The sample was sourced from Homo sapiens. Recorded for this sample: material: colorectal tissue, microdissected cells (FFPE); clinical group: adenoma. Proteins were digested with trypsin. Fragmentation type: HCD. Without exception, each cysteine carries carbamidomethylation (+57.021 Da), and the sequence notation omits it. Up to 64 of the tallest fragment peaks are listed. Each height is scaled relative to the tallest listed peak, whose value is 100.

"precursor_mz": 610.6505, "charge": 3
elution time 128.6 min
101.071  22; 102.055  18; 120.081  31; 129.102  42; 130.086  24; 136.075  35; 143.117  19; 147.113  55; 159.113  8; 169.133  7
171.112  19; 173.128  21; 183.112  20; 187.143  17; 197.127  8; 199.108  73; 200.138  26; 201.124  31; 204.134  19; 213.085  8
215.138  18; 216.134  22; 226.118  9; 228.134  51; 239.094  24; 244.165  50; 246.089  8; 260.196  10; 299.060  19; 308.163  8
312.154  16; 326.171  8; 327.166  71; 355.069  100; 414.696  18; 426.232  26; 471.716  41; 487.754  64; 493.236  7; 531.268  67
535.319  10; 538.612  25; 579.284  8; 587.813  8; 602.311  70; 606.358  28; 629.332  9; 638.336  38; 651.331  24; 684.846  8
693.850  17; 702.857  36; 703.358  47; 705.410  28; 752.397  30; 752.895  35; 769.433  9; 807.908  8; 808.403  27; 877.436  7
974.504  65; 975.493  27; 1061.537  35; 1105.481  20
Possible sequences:
1. (ac)-GVQVETISPGDGRTFPK (almost certain, 99%)
Calculated mass: 1828.9319 Da; Error: -1.2 ppm; Intensity explained: 63%; Cleavages seen: 10 of 16; Protein: Peptidyl-prolyl cis-trans isomerase FKBP1A (FKBP1A, P62942); Species: Homo sapiens; Observed mass: 1828.930 Da; Residues the ladder does not order: G1-V2, P9-D11, G12-F15
Assigned peaks:
m/z 101.071: Imm-Q
m/z 102.055: Imm-E
m/z 120.081: Imm-F
m/z 129.102: y_1-H2O
m/z 130.086: y_1-NH3
m/z 147.113: y_1
m/z 171.112: a_2
m/z 173.128: internal IS-CO
m/z 183.112: internal IS-H2O
m/z 187.143: internal TI-CO
m/z 197.127: internal TI-H2O
m/z 199.108: b_2
m/z 200.138: internal VQ-CO
m/z 201.124: internal IS
m/z 215.138: internal TI
m/z 228.134: internal VQ
m/z 244.165: y_2
m/z 327.166: b_3
m/z 426.232: b_4
m/z 487.754: y_9^2
m/z 531.268: y_10^2
m/z 587.813: y_11^2
m/z 629.332: y_12-H2O^2
m/z 638.336: y_12^2
m/z 693.850: y_13-H2O^2
m/z 702.857: y_13^2
m/z 703.358: y_13^2 iso1
m/z 705.410: y_6
m/z 752.397: y_14^2
m/z 752.895: y_14^2 iso1
m/z 807.908: y_15-NH3^2
m/z 974.504: y_9
m/z 1061.537: y_10